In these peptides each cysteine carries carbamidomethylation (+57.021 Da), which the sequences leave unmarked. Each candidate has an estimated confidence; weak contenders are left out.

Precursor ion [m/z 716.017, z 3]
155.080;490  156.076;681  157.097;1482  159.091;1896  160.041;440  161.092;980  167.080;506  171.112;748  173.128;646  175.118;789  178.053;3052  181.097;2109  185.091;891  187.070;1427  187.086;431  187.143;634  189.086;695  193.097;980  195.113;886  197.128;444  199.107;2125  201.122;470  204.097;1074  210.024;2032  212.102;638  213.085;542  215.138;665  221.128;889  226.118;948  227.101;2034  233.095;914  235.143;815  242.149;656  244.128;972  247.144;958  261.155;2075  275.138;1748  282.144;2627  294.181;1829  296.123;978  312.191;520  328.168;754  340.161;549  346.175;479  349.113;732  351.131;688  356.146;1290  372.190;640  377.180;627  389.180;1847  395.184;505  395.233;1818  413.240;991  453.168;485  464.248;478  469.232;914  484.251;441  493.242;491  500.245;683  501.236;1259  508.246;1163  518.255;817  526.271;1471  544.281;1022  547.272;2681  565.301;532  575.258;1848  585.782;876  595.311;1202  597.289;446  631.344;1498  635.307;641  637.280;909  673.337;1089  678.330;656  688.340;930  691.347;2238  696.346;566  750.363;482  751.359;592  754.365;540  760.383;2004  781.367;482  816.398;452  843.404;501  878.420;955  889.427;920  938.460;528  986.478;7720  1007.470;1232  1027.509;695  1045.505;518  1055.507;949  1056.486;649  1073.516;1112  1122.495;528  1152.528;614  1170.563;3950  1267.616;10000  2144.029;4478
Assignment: STPTLTMFPPSPEELQENK
Probability correct: 99%
Modifications: none
Share of listed intensity explained: 42%
Bond coverage: 9 of 18
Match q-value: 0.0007
Source protein: Ig lambda-3 chain C region (Iglc3, P01845)
Location: 4-22
Protein's organism: Mus musculus
Order taken from the database: S1-T2, P3-F8, P10-S11, Q16-E17, N18-K19
Fragment ions: [(1267.616, "y_11+"), (986.478, "y_8+"), (1170.563, "y_10+"), (282.144, "int. PPS"), (691.347, "int. PTLTMF"), (261.155, "y_2+"), (760.383, "y_6+"), (294.181, "int. PTL-H2O"), (631.344, "y_5+"), (356.146, "int. PEE"), (501.236, "y_4-NH3+"), (1073.516, "parent++"), (544.281, "int. PTLTM"), (413.240, "int. TPTL"), (161.092, "a_2+"), (244.128, "y_2-NH3+"), (1055.507, "b_10-H2O+"), (889.427, "y_7+"), (469.232, "int. PEEL"), (637.280, "int. PPSPEE"), (585.782, "y_10++"), (518.255, "y_4+"), (189.086, "b_2+"), (500.245, "y_4-H2O+"), (1056.486, "y_9-NH3+"), (372.190, "y_3-H2O+"), (312.191, "int. PTL"), (597.289, "int. PEELQ"), (187.086, "y_3-NH3++")]

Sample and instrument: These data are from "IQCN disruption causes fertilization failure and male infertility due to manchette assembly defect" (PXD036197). Taxonomy: Mus musculus. Sample details: strain: C57BL/6J; material: testis; time: 8 weeks of age; extract: calmodulin immunoprecipitation eluate. The peptides result from digestion with trypsin. The instrument was Q Exactive HF. Fragment m/z values are singly charged equivalents where a charge could be assigned, and as recorded otherwise.